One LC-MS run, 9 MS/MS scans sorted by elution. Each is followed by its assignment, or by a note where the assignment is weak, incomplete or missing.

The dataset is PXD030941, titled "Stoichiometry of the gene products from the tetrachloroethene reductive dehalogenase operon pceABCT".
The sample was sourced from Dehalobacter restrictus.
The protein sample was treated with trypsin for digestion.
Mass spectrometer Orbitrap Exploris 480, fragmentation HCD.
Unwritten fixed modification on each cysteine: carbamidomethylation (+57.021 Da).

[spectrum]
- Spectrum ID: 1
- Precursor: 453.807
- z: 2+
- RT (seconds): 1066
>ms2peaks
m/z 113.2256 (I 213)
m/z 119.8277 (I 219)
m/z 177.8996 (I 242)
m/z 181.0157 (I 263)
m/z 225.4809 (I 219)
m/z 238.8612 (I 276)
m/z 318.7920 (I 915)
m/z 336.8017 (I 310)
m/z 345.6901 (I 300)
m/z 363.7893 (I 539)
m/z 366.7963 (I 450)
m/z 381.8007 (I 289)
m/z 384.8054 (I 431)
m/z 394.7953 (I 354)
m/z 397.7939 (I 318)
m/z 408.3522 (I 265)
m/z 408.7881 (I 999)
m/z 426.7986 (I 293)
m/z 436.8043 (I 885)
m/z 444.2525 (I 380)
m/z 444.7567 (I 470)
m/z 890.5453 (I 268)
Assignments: -
Assignment: unidentified

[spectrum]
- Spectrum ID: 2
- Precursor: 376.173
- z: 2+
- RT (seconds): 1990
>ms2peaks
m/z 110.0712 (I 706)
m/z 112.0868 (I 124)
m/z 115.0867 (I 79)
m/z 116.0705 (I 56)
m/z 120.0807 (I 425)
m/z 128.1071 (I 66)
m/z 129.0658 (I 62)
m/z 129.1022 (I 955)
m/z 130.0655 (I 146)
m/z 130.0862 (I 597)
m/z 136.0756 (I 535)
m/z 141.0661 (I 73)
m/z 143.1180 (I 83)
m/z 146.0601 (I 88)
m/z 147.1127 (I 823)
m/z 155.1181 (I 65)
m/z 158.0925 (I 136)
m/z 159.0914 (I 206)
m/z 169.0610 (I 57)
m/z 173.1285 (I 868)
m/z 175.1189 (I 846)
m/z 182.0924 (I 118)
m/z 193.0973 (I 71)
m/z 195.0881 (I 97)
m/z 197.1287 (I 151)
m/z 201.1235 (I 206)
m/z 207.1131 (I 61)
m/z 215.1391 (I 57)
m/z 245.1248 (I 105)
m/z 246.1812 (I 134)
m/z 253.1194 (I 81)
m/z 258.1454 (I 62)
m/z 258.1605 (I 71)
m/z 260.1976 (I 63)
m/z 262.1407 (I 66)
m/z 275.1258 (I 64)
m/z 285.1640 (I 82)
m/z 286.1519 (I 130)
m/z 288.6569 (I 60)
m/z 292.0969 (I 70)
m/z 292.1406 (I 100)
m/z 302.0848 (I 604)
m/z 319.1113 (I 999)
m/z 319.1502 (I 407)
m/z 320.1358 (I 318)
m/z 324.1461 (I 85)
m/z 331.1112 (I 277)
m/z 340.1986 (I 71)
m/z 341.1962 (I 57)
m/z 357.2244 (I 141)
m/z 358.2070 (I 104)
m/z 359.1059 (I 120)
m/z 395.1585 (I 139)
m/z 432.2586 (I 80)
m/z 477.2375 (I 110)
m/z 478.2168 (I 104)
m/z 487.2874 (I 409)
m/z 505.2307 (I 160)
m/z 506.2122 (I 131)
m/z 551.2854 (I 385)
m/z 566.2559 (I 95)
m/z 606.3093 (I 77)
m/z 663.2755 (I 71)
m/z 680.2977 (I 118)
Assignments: -
Assignment: unknown

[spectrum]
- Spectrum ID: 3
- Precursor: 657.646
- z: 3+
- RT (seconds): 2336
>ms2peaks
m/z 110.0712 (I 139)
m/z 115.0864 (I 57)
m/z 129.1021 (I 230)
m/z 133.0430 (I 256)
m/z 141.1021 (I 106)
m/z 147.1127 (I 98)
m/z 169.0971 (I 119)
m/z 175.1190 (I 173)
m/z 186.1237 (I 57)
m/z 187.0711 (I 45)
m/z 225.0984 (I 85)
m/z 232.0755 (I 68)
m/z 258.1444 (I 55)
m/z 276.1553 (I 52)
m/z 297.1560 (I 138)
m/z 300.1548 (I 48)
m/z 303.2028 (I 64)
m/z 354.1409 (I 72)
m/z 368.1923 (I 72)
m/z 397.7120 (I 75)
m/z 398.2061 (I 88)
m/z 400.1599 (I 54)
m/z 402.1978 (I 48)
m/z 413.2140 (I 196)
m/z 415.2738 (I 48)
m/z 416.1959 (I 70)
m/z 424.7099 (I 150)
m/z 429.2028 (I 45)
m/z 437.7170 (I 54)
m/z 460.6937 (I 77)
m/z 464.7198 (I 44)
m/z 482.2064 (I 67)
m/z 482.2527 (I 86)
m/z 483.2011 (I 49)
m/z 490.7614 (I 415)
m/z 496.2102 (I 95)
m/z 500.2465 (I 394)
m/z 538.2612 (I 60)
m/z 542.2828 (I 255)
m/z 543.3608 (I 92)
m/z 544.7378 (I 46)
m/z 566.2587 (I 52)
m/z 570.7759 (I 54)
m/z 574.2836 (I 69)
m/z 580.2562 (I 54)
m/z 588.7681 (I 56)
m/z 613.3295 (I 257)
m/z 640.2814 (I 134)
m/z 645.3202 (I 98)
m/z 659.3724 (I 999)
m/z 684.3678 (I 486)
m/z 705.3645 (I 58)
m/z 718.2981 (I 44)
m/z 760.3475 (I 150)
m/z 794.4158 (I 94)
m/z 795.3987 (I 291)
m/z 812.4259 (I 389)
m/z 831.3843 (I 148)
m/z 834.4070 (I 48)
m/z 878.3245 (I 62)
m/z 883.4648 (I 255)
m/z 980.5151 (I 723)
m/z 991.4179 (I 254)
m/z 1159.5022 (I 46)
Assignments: -
Assignment: unidentified

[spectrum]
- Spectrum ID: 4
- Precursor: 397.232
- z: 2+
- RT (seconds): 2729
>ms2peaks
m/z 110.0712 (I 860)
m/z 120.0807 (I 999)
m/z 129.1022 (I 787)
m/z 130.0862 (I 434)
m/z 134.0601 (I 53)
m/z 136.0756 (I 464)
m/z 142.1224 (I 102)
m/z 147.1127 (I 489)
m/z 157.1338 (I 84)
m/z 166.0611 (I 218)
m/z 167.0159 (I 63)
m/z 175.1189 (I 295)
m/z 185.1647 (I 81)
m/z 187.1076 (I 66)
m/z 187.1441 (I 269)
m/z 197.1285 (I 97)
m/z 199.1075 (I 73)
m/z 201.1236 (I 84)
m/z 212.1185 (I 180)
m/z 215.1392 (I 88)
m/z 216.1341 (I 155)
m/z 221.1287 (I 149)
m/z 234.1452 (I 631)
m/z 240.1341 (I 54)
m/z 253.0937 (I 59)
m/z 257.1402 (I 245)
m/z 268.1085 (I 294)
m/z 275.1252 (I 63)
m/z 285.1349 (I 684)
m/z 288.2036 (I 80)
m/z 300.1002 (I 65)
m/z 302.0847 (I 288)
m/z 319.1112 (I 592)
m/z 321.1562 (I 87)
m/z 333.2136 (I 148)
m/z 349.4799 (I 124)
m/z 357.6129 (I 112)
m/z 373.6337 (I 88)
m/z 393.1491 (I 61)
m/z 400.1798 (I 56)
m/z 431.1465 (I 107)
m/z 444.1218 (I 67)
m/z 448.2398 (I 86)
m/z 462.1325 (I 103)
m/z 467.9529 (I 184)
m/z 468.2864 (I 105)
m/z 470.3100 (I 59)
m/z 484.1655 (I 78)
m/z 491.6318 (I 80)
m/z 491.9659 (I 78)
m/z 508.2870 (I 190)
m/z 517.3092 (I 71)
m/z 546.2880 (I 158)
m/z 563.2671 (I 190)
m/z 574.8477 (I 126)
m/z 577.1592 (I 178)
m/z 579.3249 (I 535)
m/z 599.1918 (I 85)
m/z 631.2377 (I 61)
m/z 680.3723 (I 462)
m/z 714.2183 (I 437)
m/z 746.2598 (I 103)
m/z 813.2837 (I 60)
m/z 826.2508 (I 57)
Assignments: 579.3249 [y5], 136.0756 [Y immonium], 680.3723 [y6], 175.1189 [y1], 187.1441 [a2], 508.2870 [y4], 197.1285 [b2-H2O], 215.1392 [b2], 321.1562 [y2-NH3]
Assignment: ITAGLYR (0.70); alternatively anything else (0.30)

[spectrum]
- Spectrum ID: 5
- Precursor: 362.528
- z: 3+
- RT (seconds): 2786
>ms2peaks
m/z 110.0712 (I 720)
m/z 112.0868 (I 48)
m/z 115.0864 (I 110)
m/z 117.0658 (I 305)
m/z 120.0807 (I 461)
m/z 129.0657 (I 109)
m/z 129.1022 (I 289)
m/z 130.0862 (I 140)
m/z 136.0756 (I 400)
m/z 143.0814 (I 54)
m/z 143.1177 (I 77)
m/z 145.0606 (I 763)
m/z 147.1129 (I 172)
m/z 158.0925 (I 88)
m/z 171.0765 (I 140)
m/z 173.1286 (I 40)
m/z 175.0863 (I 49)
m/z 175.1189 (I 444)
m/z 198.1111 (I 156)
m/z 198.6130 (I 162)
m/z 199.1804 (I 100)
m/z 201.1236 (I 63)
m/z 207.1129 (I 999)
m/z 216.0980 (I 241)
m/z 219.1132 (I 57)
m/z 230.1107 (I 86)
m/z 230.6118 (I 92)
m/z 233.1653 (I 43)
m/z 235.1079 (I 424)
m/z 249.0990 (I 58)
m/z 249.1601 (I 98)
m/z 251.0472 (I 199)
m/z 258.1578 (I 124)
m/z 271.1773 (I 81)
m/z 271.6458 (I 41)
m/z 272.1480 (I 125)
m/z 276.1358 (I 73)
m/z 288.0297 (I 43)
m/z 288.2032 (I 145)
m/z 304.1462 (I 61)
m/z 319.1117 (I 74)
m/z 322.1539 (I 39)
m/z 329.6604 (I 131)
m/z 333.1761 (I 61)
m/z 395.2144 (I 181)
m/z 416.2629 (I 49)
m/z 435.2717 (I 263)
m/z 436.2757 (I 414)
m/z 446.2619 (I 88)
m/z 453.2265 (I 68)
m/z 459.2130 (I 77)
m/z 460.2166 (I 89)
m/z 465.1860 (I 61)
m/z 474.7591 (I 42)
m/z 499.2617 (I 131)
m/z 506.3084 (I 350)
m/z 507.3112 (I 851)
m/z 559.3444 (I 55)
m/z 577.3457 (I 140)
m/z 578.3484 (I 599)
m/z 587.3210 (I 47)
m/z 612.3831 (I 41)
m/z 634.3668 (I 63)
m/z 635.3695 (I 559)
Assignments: -
Assignment: unassigned
Some peaks fit a peptide that may have been co-isolated: SGAAFLR (2+, m/z 361.20): 145.0606 [b2], 175.1189 [y1], 216.0980 [b3], 288.2032 [y2], 435.2717 [y3], 506.3084 [y4], 577.3457 [y5], 634.3668 [y6]

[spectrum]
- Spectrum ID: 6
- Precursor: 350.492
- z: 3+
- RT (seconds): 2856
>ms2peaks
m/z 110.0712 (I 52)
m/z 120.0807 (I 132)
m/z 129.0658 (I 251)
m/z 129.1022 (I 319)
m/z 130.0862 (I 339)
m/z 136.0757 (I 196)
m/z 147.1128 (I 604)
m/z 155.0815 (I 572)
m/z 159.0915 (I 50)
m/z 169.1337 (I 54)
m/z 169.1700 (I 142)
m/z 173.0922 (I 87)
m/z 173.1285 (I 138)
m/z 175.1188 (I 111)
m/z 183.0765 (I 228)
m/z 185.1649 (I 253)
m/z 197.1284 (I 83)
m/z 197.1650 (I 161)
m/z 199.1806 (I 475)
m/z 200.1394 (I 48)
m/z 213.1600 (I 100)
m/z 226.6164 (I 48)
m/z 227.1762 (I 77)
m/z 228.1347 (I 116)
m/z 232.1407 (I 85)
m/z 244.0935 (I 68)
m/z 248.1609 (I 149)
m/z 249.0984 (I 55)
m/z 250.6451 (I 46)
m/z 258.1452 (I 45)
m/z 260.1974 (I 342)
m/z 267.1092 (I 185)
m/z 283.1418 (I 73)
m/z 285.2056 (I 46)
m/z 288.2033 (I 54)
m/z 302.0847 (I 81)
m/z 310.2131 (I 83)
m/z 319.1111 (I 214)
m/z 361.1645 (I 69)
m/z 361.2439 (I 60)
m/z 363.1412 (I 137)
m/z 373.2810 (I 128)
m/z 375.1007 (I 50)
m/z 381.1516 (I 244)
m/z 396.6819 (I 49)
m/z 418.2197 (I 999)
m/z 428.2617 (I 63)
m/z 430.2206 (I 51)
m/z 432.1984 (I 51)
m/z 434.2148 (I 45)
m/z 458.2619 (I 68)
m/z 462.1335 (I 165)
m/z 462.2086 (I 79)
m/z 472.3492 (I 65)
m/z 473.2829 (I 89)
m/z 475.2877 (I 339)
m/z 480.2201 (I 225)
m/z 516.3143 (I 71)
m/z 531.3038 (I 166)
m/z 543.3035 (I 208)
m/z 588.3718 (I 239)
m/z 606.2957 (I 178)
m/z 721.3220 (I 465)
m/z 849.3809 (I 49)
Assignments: -
Assignment: no peptide assigned

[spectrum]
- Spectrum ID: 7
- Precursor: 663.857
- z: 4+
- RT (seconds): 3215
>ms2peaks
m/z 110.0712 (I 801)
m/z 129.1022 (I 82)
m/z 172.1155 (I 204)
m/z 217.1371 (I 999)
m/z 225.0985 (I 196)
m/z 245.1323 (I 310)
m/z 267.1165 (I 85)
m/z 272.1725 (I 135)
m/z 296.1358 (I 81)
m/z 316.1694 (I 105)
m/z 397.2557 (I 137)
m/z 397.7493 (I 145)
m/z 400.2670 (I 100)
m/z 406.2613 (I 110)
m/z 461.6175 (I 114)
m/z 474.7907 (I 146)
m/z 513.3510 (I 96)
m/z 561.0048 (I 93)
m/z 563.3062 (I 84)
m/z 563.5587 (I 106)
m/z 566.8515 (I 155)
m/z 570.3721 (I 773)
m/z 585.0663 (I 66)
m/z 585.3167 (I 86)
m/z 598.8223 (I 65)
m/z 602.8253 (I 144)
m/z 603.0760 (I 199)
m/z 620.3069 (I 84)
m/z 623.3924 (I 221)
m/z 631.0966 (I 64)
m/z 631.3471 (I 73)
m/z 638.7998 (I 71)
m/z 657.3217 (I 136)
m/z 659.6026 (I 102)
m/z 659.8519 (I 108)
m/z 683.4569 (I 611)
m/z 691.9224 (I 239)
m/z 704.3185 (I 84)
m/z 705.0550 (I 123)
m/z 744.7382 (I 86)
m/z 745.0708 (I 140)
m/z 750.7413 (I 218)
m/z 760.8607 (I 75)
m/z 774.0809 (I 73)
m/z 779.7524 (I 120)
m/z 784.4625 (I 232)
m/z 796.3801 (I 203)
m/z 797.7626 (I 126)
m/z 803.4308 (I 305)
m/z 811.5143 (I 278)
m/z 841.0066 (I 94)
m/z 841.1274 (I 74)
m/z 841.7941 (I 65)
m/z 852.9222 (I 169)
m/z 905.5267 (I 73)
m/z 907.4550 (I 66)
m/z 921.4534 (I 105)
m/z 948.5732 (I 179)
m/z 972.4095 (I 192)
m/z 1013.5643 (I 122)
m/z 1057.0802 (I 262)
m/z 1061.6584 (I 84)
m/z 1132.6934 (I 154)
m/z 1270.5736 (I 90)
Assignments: -
Assignment: no confident match

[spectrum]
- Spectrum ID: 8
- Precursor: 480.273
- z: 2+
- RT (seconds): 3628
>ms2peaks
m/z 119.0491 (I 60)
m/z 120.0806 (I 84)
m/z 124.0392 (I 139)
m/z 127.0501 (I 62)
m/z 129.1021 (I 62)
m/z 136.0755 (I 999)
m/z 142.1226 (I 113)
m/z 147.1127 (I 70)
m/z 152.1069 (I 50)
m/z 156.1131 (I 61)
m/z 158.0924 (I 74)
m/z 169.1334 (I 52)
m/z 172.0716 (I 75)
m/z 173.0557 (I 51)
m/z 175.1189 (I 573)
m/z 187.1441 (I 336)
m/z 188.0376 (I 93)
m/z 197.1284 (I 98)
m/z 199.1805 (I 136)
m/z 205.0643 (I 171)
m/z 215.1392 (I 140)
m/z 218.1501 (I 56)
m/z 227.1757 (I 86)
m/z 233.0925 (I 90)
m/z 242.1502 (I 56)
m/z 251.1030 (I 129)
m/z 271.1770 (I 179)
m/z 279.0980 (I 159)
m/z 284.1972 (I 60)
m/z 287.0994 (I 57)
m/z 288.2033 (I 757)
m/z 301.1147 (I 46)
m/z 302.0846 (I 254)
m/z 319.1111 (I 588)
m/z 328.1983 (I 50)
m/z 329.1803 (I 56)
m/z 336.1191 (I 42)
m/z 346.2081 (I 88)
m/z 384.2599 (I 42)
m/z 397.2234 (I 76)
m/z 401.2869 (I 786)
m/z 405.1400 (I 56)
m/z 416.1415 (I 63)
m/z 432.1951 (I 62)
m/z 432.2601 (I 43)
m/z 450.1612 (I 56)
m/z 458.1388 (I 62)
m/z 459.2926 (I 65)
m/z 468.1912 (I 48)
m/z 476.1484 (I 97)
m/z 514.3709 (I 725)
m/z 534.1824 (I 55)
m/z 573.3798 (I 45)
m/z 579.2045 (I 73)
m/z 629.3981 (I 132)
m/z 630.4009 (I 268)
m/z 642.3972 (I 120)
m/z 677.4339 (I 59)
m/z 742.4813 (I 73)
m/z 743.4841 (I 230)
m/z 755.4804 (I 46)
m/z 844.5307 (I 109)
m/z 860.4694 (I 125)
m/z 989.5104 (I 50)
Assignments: 205.0643 [b2], 642.3972 [y5], 147.1127 [y1], 129.1021 [y1-H2O], 755.4804 [y6], 432.2601 [y3]
Assignment: GM(ox)IPLWVK (0.70); alternatively anything else (0.30)
Another precursor seems to contribute: LTLGLIQAK (2+, m/z 478.81): 215.1392 [b2], 218.1501 [y2], 346.2081 [y3], 459.2926 [y4], 629.3981 [y6], 742.4813 [y7]

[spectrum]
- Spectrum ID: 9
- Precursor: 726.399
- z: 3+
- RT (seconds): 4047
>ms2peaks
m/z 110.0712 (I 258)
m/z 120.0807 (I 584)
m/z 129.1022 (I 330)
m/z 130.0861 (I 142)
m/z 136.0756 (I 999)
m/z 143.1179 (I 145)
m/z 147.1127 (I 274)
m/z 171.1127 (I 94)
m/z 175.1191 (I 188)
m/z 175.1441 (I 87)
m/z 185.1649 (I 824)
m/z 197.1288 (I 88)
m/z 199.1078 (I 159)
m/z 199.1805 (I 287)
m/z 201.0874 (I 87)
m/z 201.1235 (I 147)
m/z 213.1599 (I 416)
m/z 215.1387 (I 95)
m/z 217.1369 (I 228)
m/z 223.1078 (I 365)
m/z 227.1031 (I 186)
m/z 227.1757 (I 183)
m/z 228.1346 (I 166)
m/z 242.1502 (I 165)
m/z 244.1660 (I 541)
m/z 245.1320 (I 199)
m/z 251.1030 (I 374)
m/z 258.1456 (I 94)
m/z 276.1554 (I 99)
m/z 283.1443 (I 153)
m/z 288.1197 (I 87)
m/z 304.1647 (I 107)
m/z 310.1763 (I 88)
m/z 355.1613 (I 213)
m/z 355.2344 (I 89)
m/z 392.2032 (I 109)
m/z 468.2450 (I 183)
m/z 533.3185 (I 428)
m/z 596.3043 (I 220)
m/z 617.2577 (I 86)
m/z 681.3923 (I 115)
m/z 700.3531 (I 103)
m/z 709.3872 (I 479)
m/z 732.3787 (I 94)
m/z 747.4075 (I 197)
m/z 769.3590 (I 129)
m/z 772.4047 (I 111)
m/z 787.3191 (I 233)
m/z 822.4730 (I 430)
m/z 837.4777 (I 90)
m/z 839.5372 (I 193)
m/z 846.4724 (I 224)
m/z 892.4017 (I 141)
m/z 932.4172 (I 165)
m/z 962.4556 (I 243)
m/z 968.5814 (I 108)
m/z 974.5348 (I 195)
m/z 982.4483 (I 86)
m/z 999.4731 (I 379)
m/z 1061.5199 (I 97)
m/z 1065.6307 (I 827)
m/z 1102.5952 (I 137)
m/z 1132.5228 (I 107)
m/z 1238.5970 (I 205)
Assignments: 1065.6307 [y10], 185.1649 [a2], 244.1660 [y2], 533.3185 [y10(2+)], 213.1599 [b2], 999.4731 [b10], 129.1022 [y1-H2O], 147.1127 [y1], 596.3043 [internal PEGAIQ], 355.1613 [internal PEGA], 839.5372 [y8], 468.2450 [internal PEGAI], 242.1502 [internal GAI], 130.0861 [y1-NH3], 968.5814 [y9], 700.3531 [b7], 355.2344 [internal IQL], 288.1197 [internal SEA], 982.4483 [b10-NH3]
Assignment: VISEAAEQNGIPEGAIQLIPK (0.90)
Cleavages seen: 8 of 20; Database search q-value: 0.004